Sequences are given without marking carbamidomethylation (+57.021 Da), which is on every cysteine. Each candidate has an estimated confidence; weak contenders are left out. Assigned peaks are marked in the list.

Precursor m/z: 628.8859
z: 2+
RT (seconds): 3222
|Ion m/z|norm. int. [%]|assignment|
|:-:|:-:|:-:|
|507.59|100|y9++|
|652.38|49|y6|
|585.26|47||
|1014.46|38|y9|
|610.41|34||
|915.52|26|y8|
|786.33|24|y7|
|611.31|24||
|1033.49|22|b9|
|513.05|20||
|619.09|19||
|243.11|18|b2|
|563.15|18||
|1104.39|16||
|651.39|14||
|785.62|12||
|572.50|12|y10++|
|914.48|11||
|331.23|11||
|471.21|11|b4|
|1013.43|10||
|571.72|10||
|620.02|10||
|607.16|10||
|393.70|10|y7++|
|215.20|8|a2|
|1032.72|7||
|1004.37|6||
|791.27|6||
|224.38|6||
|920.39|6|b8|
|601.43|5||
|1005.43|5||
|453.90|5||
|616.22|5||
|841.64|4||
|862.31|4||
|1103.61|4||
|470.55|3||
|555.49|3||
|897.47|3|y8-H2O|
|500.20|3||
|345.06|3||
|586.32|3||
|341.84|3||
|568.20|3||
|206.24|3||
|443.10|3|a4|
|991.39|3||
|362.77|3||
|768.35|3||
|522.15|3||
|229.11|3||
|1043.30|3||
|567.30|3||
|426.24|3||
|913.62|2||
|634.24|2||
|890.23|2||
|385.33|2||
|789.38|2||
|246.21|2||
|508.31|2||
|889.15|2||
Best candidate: IEVEK[+6.0201]PFAIAK[+6.0201] (0.99)
PTMs: a heavy SILAC label on K5 and a heavy SILAC label on K11; Formula: C47[13C]12H97N13O16; Share of listed intensity explained: 46%; Source protein: Peptidyl-prolyl cis-trans isomerase B (Ppib, P24369); Observed mass: 1255.757 Da; Order not fixed by the main ion series: P6-A8, A10-K11

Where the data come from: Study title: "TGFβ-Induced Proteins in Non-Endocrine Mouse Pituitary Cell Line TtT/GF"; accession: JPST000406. The sample was obtained from Mus musculus. Conditions of this sample: strain: TtT/GF; material: cultured cells; silac mix: vehicle (light) and TGFβ (heavy); fraction: fraction 12. For digestion, trypsin was used. MS instrument: LTQ Orbitrap. The fragment scans are low resolution (about ±0.5 m/z).